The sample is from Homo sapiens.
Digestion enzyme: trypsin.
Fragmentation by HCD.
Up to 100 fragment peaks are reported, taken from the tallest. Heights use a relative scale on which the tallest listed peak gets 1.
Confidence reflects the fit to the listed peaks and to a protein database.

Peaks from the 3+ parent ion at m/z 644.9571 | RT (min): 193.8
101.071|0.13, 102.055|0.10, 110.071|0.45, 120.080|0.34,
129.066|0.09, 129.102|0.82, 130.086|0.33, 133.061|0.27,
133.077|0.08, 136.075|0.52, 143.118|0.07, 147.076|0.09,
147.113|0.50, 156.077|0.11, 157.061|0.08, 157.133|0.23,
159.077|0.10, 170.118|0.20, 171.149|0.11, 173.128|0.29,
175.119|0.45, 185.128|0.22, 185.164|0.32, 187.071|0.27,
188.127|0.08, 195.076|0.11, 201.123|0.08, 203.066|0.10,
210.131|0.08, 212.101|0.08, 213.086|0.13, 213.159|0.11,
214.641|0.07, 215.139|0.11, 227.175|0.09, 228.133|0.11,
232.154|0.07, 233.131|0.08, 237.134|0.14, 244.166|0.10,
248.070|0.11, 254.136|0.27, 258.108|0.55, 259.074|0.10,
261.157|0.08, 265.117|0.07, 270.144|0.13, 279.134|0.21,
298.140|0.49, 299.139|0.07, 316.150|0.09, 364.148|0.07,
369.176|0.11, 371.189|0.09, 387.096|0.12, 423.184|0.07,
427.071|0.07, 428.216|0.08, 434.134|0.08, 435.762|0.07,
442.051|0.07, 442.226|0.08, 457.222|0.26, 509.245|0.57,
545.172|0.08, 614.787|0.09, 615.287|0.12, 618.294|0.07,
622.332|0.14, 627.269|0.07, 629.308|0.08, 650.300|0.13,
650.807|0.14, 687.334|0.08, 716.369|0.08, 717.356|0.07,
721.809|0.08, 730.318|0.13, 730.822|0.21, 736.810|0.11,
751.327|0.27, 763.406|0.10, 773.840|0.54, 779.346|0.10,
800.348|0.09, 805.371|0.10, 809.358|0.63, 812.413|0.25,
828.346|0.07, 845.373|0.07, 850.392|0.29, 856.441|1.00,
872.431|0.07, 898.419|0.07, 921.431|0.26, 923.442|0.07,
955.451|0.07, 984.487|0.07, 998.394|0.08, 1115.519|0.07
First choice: N[+0.9840]SIASC[+57.0215]ADEQPHIGNYR
Chance of being right: 0.99
Molecular formula: C79H121N25O30S
Calculated monoisotopic mass: 1931.8432 Da
Bonds covered: 11 of 16
Protein's organism: Homo sapiens
Precursor neutral mass: 1931.849 Da
Fragment matches:
y1: 175.119
y4: 509.245
y5: 622.332
y7: 856.441
y8: 984.487
y10^2: 614.787
y11^2: 650.300
y12^2: 730.318
y13^2: 773.840
y14^2: 809.358
b2: 203.066
b3: 316.150
y12-NH3^2: 721.809
y14-H2O^2: 800.348
b3-H2O: 298.140
b4-H2O: 369.176
int. SC[+57.0215]AD: 434.134
immonium Q: 101.071
immonium E: 102.055
immonium H: 110.071
immonium Y: 136.075
y10^2 isotope: 615.287
y11^2 isotope: 650.807
y12^2 isotope: 730.822